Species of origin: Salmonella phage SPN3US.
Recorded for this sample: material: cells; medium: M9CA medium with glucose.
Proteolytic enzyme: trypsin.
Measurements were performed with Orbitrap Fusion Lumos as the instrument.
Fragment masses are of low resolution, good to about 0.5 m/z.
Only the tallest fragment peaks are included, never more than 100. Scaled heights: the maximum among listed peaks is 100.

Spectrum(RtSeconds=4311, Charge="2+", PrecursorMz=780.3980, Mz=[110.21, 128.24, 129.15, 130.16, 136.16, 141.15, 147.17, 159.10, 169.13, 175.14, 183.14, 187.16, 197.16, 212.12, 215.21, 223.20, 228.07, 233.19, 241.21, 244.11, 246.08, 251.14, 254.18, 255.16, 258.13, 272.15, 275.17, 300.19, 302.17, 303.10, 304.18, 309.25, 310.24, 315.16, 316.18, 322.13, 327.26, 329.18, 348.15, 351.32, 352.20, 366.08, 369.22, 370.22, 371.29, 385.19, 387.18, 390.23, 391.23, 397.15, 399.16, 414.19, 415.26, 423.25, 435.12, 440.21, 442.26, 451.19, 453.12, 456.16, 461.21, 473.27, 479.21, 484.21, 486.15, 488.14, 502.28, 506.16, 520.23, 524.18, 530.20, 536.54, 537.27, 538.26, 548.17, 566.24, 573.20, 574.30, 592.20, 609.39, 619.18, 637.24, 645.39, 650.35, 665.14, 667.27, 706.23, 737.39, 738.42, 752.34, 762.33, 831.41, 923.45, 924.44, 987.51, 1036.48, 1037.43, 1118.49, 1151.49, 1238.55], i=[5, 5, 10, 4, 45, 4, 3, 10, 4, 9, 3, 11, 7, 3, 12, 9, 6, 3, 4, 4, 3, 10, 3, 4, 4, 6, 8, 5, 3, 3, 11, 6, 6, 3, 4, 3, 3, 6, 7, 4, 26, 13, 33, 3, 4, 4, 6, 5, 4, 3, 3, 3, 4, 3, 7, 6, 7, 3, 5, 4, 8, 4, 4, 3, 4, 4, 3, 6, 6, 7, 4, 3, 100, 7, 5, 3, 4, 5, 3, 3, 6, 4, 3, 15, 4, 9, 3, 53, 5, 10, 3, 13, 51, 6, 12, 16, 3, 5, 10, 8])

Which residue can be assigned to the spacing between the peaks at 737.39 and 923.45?
The peaks are 186.06 apart, matching tryptophan (W) with residue mass 186.08.

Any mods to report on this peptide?
No, none.

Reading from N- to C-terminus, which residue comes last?
R (arginine).

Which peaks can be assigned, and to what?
[(175.14, "y1+"), (272.15, "y2+"), (369.22, "y3+"), (440.21, "y4+"), (537.27, "y5+"), (650.35, "y6+"), (737.39, "y7+"), (923.45, "y8+"), (1036.48, "y9+"), (1151.49, "y10+"), (1238.55, "y11+"), (322.13, "b3+"), (524.18, "b5+"), (637.24, "b6+"), (254.18, "y2-H2O+"), (255.16, "y2-NH3+"), (352.20, "y3-NH3+"), (423.25, "y4-NH3+"), (520.23, "y5-NH3+"), (141.15, "b2-H2O+"), (304.18, "b3-H2O+"), (506.16, "b5-H2O+"), (619.18, "b6-H2O+"), (136.16, "immonium Y"), (370.22, "y3+ isotope"), (538.26, "y5+ isotope"), (738.42, "y7+ isotope"), (924.44, "y8+ isotope"), (1037.43, "y9+ isotope")]

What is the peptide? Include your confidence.
ASYSDLWSIPAPPR
Estimated confidence: secure, 99%
Other possibilities: none close

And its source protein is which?
Uncharacterized protein (SPN3US_0060, G5DEF3), residues 31 to 44.

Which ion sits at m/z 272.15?
m/z 272.15 corresponds to y2+, i.e. the last 2 residues (PR), charge 1+.